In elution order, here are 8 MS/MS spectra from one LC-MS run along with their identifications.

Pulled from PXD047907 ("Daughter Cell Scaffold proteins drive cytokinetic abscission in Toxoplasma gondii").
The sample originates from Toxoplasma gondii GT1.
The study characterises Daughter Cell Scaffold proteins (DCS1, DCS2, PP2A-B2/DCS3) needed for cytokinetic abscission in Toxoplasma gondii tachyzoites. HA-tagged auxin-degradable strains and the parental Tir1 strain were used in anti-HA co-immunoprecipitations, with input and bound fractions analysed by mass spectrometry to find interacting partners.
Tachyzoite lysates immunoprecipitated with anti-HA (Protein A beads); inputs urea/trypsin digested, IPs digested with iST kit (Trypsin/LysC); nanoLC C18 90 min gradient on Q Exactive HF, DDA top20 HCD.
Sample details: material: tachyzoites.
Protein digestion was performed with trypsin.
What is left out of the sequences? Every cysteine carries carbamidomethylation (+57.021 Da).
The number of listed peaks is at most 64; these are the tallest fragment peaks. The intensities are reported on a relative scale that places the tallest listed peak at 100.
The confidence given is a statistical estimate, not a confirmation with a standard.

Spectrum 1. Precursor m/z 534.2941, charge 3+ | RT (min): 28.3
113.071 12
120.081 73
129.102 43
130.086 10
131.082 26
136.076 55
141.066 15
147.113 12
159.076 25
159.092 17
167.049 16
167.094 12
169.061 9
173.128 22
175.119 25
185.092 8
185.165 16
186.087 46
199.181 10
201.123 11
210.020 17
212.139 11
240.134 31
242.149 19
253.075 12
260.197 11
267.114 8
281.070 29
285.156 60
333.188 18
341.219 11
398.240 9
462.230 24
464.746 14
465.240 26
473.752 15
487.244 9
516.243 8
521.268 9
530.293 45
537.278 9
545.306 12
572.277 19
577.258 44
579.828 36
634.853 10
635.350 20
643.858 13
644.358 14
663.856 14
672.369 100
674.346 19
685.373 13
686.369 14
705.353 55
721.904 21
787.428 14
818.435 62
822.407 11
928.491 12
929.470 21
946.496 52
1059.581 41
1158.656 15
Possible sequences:
1. GTVGQVIQLKDETGR (confidence 99%)
Elemental formula: C67H117N21O24; Calculated mass: 1599.8580 Da; Precursor mass error: +1.5 ppm; Matched intensity: 66%; From protein: Putative ATP-binding cassette sub-family E member 1 (TGGT1_216790, A0A125YMA0); Neutral mass: 1599.860 Da
Annotation: 672.369 (y12^2) | 818.435 (y7) | 285.156 (internal-VGQ) | 705.353 (y6) | 946.496 (y8) | 186.087 (internal-GQ) | 530.293 (y9^2) | 577.258 (y5) | 1059.581 (y9) | 579.828 (y10^2) | 240.134 (b3-18) | 465.240 (y8-17^2) | 131.082 (a2) | 159.076 (b2) | 175.119 (y1) | 462.230 (y4) | 173.128 (internal-TV-28) | 721.904 (y13^2) | 929.470 (y8-17) | 635.350 (y11-17^2) | 242.149 (internal-IQ) | 333.188 (y3) | 141.066 (b2-18) | 473.752 (y8^2) | 1158.656 (y10) | 663.856 (y12-17^2) | 464.746 (y8-18^2) | 644.358 (y11^2 13C) | 685.373 (b13^2) | 643.858 (y11^2) | 928.491 (y8-18) | 341.219 (internal-QVI) | 201.123 (internal-TV) | 634.853 (b12^2) | 398.240 (internal-GQVI)

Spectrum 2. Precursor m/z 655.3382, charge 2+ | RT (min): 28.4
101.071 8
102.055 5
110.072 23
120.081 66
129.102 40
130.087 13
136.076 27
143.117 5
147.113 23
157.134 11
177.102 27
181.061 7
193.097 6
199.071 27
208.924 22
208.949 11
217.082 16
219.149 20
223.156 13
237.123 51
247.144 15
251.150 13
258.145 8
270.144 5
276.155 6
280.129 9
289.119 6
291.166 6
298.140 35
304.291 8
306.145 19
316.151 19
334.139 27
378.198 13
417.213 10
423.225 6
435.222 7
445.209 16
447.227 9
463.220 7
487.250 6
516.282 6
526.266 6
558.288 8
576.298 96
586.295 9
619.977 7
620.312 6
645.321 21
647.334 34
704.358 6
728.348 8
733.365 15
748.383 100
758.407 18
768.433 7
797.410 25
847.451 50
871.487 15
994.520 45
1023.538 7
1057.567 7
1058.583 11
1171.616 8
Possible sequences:
1. ESVFVTAPTSSGK (confidence 99%)
Elemental formula: C57H92N14O21; Calculated mass: 1308.6561 Da; Precursor mass error: +4.3 ppm; Matched intensity: 58%; From protein: DEAD/DEAH box helicase domain-containing protein (TGGT1_294350, A0A125YTI5); Neutral mass: 1308.662 Da
Annotation: 748.383 (y8) | 576.298 (y6) | 120.081 (immonium F) | 847.451 (y9) | 994.520 (y10) | 129.102 (y1-18) | 298.140 (b3-18) | 647.334 (y7) | 199.071 (b2-18) | 147.113 (y1) | 645.321 (b6-18) | 219.149 (internal-VF-28) | 316.151 (b3) | 217.082 (b2) | 445.209 (b4-18) | 247.144 (internal-VF) | 378.198 (y4) | 130.087 (y1-17) | 558.288 (y6-18) | 463.220 (b4) | 435.222 (a4) | 291.166 (y3) | 270.144 (internal-TAP) | 102.055 (a1)

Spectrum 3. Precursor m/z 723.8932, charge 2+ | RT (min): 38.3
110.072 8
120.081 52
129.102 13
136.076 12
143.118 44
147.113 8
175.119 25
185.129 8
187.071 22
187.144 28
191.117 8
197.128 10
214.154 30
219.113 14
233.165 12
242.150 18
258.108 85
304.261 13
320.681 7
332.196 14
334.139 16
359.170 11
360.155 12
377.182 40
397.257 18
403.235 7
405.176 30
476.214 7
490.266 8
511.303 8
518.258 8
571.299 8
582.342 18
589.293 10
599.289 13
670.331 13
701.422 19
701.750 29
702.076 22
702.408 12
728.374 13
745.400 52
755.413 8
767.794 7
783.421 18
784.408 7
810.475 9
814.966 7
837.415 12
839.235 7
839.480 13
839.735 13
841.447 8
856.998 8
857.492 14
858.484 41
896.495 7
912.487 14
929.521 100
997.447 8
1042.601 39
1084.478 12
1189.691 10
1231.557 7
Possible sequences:
1. ADAFIALYANHLK (confidence 99%)
Elemental formula: C68H103N17O18; Calculated mass: 1445.7667 Da; Precursor mass error: +3.6 ppm; Matched intensity: 59%; From protein: Ribosomal protein RPS19 (TGGT1_212290, S7UVX4); Neutral mass: 1445.772 Da
Annotation: 929.521 (y8) | 258.108 (b3) | 120.081 (immonium F) | 745.400 (y6) | 858.484 (y7) | 377.182 (a4) | 1042.601 (y9) | 405.176 (b4) | 187.071 (b2) | 582.342 (y5) | 397.257 (y3) | 334.139 (internal-DAF) | 332.196 (internal-AFI) | 219.113 (internal-AF) | 912.487 (y8-17) | 129.102 (y1-18) | 728.374 (y6-17) | 136.076 (immonium Y) | 589.293 (b6) | 1189.691 (y10) | 191.117 (internal-AF-28) | 490.266 (a5) | 518.258 (b5) | 841.447 (y7-17) | 185.129 (internal-IA) | 571.299 (b6-18) | 110.072 (immonium H) | 511.303 (y4) | 147.113 (y1) | 403.235 (internal-AFIA)

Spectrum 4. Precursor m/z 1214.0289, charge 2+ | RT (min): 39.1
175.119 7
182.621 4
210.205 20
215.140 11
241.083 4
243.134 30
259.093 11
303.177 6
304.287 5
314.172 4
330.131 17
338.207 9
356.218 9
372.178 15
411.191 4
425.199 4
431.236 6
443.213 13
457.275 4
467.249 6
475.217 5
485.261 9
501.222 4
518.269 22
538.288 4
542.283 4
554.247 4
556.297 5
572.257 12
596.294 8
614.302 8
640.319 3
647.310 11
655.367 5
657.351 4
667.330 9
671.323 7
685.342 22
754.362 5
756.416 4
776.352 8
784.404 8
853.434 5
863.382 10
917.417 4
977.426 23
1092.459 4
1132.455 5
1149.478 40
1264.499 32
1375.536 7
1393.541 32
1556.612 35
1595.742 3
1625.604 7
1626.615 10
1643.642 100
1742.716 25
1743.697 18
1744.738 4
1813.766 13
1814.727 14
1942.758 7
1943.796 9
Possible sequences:
1. ELLEEAVSYEDGDNSEESQQR (confidence 99%)
Elemental formula: C98H151N27O45; Calculated mass: 2426.0357 Da; Precursor mass error: +3.1 ppm; Matched intensity: 77%; From protein: Nudix-type motif 9 isoform a family protein (TGGT1_247220, S7V1E9); Neutral mass: 2426.043 Da
Annotation: 1643.642 (y14) | 1149.478 (y10) | 1556.612 (y13) | 1264.499 (y11) | 1393.541 (y12) | 243.134 (b2) | 1742.716 (y15) | 977.426 (y8) | 518.269 (y4) | 685.342 (b6) | 330.131 (internal-EEA) | 372.178 (internal-LEE) | 1813.766 (y16) | 443.213 (internal-LEEA) | 647.310 (y5) | 259.093 (internal-EE) | 215.140 (a2) | 863.382 (y7) | 1626.615 (y14-17) | 485.261 (b4) | 667.330 (b6-18) | 356.218 (b3) | 338.207 (b3-18) | 784.404 (b7) | 614.302 (b5) | 596.294 (b5-18) | 776.352 (y6) | 1375.536 (y12-18) | 175.119 (y1) | 467.249 (b4-18) | 303.177 (y2) | 431.236 (y3) | 1132.455 (y10-17) | 853.434 (b8-18) | 241.083 (internal-EE-18) | 1092.459 (y9) | 756.416 (a7)

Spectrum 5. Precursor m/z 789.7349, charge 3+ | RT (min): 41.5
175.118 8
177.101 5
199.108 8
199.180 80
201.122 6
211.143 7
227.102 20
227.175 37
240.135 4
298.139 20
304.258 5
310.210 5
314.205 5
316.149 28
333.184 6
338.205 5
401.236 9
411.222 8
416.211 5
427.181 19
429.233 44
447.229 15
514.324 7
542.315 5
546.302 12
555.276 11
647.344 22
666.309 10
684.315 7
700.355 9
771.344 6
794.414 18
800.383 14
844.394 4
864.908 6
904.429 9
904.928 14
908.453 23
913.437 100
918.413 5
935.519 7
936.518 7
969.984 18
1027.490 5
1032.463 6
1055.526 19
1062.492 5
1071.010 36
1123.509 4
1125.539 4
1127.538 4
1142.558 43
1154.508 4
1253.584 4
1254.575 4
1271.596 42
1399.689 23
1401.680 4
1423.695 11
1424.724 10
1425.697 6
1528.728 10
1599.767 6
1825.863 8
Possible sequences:
1. IISDIPEAEKESFNFTVNSAR (confidence 99%)
Elemental formula: C104H163N27O36; Calculated mass: 2366.1754 Da; Precursor mass error: +3.2 ppm; Matched intensity: 88%; From protein: Nuclear factor NF7 (TGGT1_248810, S7V0H2); Neutral mass: 2366.183 Da
Annotation: 913.437 (y16^2) | 199.180 (a2) | 429.233 (b4) | 1142.558 (y10) | 1271.596 (y11) | 227.175 (b2) | 1071.010 (y19^2) | 316.149 (internal-ISD) | 1399.689 (y12) | 908.453 (y8) | 647.344 (y6) | 298.139 (internal-PEA) | 227.102 (internal-PE) | 427.181 (internal-PEAE) | 1055.526 (y9) | 794.414 (y7) | 969.984 (y17^2) | 447.229 (y4) | 904.928 (y16-17^2) | 800.383 (y14^2) | 546.302 (y5) | 555.276 (internal-PEAEK) | 1528.728 (y13) | 700.355 (y12^2) | 904.429 (y16-18^2) | 401.236 (a4) | 199.108 (internal-PE-28) | 1825.863 (y16) | 175.118 (y1) | 411.222 (b4-18) | 514.324 (a5) | 684.315 (internal-PEAEKE) | 211.143 (internal-IP) | 201.122 (internal-IS) | 333.184 (y3) | 864.908 (y15^2) | 1599.767 (y14) | 1027.490 (y18^2) | 1062.492 (y19-17^2) | 542.315 (b5) | 314.205 (b3) | 1254.575 (y11-17) | 1253.584 (y11-18) | 1127.538 (y20^2) | 1125.539 (y10-17)

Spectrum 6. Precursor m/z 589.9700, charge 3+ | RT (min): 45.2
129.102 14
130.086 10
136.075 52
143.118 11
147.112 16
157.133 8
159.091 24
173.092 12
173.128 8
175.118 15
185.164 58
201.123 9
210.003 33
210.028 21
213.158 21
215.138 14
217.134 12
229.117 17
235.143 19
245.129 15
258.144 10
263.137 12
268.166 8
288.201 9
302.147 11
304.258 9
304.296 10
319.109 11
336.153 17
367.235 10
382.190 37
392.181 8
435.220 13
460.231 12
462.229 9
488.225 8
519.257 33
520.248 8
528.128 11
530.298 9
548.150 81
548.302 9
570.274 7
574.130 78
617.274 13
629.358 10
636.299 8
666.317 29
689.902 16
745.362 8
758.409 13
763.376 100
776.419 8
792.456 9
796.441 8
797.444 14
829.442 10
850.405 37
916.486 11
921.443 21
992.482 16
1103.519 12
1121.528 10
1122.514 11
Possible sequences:
1. VLTAYVEAASPFGWEK (confidence 99%)
Elemental formula: C84H122N18O24; Calculated mass: 1766.8879 Da; Precursor mass error: +0.1 ppm; Matched intensity: 64%; From protein: Transketolase (TGGT1_318310, S7VTA7); Neutral mass: 1766.888 Da
Annotation: 763.376 (y6) | 185.164 (a2) | 136.075 (immonium Y) | 850.405 (y7) | 382.190 (y6^2) | 519.257 (y4) | 666.317 (y5) | 159.091 (immonium W) | 213.158 (b2) | 921.443 (y8) | 235.143 (internal-YV-28) | 336.153 (internal-TAY) | 229.117 (internal-VE) | 147.112 (y1) | 992.482 (y9) | 245.129 (internal-PF) | 129.102 (y1-18) | 215.138 (internal-LT) | 758.409 (b7-18) | 435.220 (internal-TAYV) | 1103.519 (y10-18) | 263.137 (internal-YV) | 217.134 (internal-PF-28) | 173.092 (internal-TA) | 302.147 (internal-PFG) | 629.358 (b6-18) | 829.442 (b8-18) | 367.235 (b4-18) | 130.086 (y1-17) | 1121.528 (y10) | 258.144 (y2-18) | 548.302 (b5) | 462.229 (y3) | 530.298 (b5-18) | 201.123 (internal-VE-28) | 776.419 (b7) | 392.181 (internal-YVE) | 488.225 (y9-17^2) | 745.362 (y6-18)

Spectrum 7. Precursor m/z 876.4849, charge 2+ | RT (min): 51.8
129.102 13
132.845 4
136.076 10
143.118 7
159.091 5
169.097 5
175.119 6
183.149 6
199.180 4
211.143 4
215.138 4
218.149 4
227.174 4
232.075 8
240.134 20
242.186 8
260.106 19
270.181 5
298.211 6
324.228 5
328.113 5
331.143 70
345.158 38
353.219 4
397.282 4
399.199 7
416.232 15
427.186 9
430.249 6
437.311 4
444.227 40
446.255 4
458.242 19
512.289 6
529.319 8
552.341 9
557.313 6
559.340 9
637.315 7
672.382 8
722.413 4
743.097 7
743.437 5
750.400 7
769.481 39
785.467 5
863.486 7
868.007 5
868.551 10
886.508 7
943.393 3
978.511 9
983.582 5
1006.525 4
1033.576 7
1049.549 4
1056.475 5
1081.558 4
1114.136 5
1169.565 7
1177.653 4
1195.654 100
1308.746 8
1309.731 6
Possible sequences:
1. VCALIPDDVPILLDAK (confidence 99%)
Elemental formula: C79H134N18O24S; Calculated mass: 1750.9539 Da; Precursor mass error: +0.8 ppm; Matched intensity: 68%; From protein: Orotidine 5'-phosphate decarboxylase (TGGT1_259690, S7UY68); Neutral mass: 1750.955 Da
Annotation: 1195.654 (y11) | 331.143 (b3) | 444.227 (b4) | 769.481 (y7) | 345.158 (internal-CAL) | 260.106 (b2) | 458.242 (internal-CALI) | 416.232 (a4) | 129.102 (y1-18) | 868.551 (y8) | 552.341 (internal-PILLD) | 559.340 (y5) | 529.319 (a5) | 232.075 (internal-CA) | 1308.746 (y12) | 637.315 (internal-PDDVPI) | 557.313 (b5) | 298.211 (internal-ALI) | 183.149 (internal-IP-28) | 983.582 (y9) | 324.228 (internal-LIP) | 328.113 (internal-PDD) | 227.174 (internal-LI) | 211.143 (internal-IP) | 1177.653 (y11-18) | 218.149 (y2) | 437.311 (internal-PILL) | 199.180 (internal-LI-28) | 446.255 (y4)

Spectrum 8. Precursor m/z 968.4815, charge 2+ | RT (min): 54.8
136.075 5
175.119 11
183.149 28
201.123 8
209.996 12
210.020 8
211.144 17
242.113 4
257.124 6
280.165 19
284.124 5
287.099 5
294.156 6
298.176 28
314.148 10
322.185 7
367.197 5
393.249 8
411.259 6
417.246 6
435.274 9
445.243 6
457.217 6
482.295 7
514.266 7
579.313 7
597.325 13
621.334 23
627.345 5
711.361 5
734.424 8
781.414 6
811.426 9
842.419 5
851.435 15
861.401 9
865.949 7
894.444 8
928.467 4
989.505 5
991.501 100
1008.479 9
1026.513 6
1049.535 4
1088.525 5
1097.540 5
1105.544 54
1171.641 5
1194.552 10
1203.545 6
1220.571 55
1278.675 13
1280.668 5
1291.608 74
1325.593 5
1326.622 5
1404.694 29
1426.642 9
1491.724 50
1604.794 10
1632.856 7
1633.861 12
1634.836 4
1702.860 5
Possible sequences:
1. FSPLSLADNPCLGEIFR (confidence 99%)
Elemental formula: C87H134N22O26S; Calculated mass: 1934.9560 Da; Precursor mass error: -3.9 ppm; Matched intensity: 73%; From protein: Ubiquitin carboxyl-terminal hydrolase family 2 protein (TGGT1_289330, S7UQR8); Neutral mass: 1934.948 Da
Annotation: 991.501 (y8) | 1291.608 (y11) | 1220.571 (y10) | 1105.544 (y9) | 1491.724 (y13) | 1404.694 (y12) | 183.149 (internal-PL-28) | 298.176 (internal-SPL) | 621.334 (y5) | 280.165 (internal-SPL-18) | 211.144 (internal-PL) | 851.435 (y15^2) | 597.325 (internal-PLSLAD) | 175.119 (y1) | 1604.794 (y14) | 314.148 (b3-18) | 435.274 (y3) | 734.424 (y6) | 201.123 (internal-LS) | 894.444 (y7) | 482.295 (internal-PLSLA) | 514.266 (b5-18) | 322.185 (y2) | 417.246 (a4) | 1203.545 (y10-17) | 411.259 (internal-PLSL) | 445.243 (b4) | 627.345 (b6-18) | 1088.525 (y9-17)
Looks chimeric with: GPELLTMWFGESEANVR (2+, m/z 968.46): 284.124 (b3) | 861.401 (y8) | 1008.479 (y9) | 1194.552 (y10) | 1325.593 (y11) | 1426.642 (y12)